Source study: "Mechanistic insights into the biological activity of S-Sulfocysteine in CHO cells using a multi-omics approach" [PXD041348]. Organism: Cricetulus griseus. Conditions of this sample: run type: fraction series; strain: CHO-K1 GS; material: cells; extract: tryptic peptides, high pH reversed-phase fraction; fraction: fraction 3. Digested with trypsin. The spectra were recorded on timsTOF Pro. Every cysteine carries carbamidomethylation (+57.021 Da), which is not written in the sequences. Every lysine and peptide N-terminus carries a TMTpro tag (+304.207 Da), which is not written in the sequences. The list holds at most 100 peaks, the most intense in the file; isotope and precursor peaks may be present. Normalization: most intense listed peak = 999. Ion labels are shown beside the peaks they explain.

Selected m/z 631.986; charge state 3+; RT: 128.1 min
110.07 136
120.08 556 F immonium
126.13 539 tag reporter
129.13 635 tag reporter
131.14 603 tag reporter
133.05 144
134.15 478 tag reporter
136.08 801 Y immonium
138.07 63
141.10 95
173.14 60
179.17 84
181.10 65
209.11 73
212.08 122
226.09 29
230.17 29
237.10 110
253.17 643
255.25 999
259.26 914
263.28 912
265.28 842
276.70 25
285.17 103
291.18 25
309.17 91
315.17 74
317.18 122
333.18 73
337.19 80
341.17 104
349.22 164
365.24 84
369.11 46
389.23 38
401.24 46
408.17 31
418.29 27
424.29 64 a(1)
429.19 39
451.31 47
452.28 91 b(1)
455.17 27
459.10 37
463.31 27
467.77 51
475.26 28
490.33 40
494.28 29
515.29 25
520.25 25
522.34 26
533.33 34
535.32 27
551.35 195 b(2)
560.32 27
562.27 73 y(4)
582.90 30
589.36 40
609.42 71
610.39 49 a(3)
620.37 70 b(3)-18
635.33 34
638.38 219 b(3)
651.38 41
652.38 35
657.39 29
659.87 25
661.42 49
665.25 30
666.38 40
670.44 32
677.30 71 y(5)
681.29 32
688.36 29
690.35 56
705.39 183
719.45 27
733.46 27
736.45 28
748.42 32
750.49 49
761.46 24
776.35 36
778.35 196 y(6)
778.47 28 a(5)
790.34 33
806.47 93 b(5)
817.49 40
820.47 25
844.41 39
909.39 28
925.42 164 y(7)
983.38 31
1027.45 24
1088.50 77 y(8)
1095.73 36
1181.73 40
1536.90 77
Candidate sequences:
1. FVSPAYFTDCNLR: 0.99
Modified residues: only the fixed ones; Formula: C80[13C]7H129N19[15N]2O24S; Calculated mass: 1892.9416 Da; Intensity explained: 38%; Bond coverage: 8 of 12; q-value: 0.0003; Residues the ladder does not order: P4-A5, C10-R13